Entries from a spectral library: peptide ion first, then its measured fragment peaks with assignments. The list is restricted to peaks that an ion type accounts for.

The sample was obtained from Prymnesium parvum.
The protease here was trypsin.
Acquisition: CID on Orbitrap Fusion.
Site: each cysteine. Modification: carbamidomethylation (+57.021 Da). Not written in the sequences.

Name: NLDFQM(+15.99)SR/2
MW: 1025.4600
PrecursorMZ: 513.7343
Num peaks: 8
228.142 30 b2
262.148 6 y2
343.157 9 b3
504.253 11 internal LDFQ
537.256 14 y4
618.282 5 b5
684.323 25 y5
799.341 100 y6
Confidence: 0.99